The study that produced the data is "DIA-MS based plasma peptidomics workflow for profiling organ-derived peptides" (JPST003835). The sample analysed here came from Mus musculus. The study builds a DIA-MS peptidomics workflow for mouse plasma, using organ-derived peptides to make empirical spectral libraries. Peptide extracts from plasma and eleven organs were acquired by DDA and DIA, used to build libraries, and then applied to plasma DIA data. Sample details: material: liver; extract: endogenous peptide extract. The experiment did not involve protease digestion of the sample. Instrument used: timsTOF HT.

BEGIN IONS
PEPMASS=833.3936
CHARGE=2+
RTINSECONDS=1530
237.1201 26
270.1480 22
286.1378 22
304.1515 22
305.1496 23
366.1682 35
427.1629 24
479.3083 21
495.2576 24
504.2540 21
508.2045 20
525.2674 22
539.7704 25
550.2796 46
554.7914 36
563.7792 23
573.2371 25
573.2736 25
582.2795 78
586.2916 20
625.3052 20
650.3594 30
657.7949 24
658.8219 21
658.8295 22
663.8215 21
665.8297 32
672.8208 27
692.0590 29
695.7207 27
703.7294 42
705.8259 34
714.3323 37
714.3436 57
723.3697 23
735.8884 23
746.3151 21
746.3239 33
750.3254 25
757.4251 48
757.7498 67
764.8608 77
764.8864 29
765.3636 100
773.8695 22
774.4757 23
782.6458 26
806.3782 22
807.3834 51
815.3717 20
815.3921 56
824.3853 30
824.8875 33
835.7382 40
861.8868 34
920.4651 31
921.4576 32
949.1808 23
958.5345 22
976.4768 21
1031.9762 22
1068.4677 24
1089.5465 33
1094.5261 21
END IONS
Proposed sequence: PAHMLQEISSSYTTT [99%]
Monoisotopic mass: 1664.7716 Da
Explained intensity: 34%
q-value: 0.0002
From protein: Acyl-CoA desaturase 1 (Scd1, P13516)
Position in protein: 2-16
Annotation:
304.1515 → y3-H2O+
366.1682 → int(YTT)
504.2540 → b9++
550.2796 → b5+
582.2795 → b11-H2O++
663.8215 → b12-H2O++
672.8208 → b12++
714.3323 → b13-H2O++
746.3239 → y7+
764.8608 → b14-H2O++
765.3636 → b14-NH3++
773.8695 → b14++
807.3834 → b7+
824.3853 → prec-H2O++
824.8875 → prec-NH3++
920.4651 → b8+
1094.5261 → b10+